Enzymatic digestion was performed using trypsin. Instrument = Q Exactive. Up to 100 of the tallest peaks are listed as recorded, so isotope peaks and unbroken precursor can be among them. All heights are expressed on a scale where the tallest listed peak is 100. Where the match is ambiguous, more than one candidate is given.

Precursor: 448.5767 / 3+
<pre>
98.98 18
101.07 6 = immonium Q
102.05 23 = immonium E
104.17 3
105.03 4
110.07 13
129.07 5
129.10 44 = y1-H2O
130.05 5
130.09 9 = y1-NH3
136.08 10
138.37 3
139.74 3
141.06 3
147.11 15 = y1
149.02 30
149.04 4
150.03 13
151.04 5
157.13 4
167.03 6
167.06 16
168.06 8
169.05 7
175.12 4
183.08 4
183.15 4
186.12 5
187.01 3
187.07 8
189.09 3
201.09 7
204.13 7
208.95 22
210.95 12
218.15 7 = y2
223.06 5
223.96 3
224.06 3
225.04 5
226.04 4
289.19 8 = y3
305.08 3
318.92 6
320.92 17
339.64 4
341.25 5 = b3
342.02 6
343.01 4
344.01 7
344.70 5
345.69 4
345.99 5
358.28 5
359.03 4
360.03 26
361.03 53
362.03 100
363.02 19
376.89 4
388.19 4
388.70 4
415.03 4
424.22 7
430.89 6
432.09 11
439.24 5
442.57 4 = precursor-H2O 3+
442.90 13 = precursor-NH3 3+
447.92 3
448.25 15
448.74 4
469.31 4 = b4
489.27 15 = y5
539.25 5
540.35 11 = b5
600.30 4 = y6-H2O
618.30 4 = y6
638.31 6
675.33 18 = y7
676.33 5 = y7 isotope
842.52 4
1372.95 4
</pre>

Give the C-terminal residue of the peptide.
Lysine, written K.

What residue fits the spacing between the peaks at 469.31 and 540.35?
Gap 71.04: alanine (A), residue mass 71.04.

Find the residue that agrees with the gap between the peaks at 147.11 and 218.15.
The distance between the peaks is 71.04, which fits the residue mass of alanine (A), 71.04.

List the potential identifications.
* KIVQAEGEAEAAK (confident, 99%)

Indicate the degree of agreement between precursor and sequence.
Expected m/z 448.5770; deviation -0.7 ppm.

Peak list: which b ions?
b3, b4 and b5.

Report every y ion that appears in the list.
y1, y2, y3, y5, y6 and y7.